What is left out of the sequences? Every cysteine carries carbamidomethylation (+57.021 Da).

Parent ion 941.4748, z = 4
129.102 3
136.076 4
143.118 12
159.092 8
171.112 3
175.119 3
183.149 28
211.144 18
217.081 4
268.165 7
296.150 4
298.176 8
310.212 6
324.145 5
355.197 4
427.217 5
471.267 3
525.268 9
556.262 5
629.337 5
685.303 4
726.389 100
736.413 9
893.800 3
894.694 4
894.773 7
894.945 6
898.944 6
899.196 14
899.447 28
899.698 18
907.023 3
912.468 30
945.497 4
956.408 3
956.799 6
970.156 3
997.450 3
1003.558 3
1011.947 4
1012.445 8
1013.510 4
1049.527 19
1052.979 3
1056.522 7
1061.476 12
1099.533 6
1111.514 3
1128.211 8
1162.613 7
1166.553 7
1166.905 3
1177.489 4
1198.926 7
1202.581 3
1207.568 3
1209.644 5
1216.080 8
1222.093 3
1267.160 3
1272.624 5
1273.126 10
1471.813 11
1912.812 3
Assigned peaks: 143.118 -> a2; 159.092 -> imm. W; 171.112 -> b2; 175.119 -> y1; 183.149 -> internal-IP-CO; 211.144 -> internal-IP; 217.081 -> internal-SE; 268.165 -> b3; 296.150 -> internal-HW-CO; 298.176 -> internal-PLS; 310.212 -> internal-VPL; 324.145 -> internal-HW; 427.217 -> internal-PLSE; 471.267 -> y4; 525.268 -> y9++; 556.262 -> internal-PLSEE; 629.337 -> y6; 685.303 -> internal-PLSEEE; 726.389 -> y7; 736.413 -> y13++; 898.944 -> y31++++; 899.196 -> y31++++ isotope; 899.447 -> y31++++ 2nd isotope; 899.698 -> y31++++ 3rd isotope; 912.468 -> y8; 970.156 -> y25+++; 1003.558 -> y18++; 1049.527 -> y9; 1128.211 -> y29+++; 1162.613 -> y10; 1471.813 -> y13
ID: GIPLSEEEETFDWSHGHLQVPLVIHWPGTPAQR [good, 90%]
Modified residues: none
Theoretical neutral mass: 3761.8590 Da
Precursor mass error: +2.9 ppm
Cleavages seen: 13 of 32
From protein: Inner membrane protein YejM (yejM, P0AD29)
Order not fixed by the main ion series: G1-I2, S5-E8, E9-H15, G16-V20, P21-V23, G28-T29, P30-Q32

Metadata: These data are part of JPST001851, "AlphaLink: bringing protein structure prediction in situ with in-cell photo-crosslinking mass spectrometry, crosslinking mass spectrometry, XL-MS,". Organism: Escherichia coli. Escherichia coli K12 cells were grown with the photo-reactive amino acid photo-leucine and UV crosslinked in vivo; the membrane fraction was digested and crosslinked peptides enriched by strong cation exchange and size-exclusion chromatography. The crosslinks serve as distance restraints for AlphaLink, a modified AlphaFold2 that integrates experimental contacts into structure prediction. Experimental condition: run type: fraction series; strain: K12; material: cells; treatment: photo-leucine labelling and in-cell UV crosslinking; dose: 0.75 mM photo-leucine; time: 22 h growth; medium: M9 minimal medium with 0.2% glucose; extract: membrane fraction, crosslinked peptides enriched by SCX and SEC; fraction: SCX20_SEC6. The peptides result from digestion with trypsin. The mass spectrometer was Orbitrap Fusion Lumos.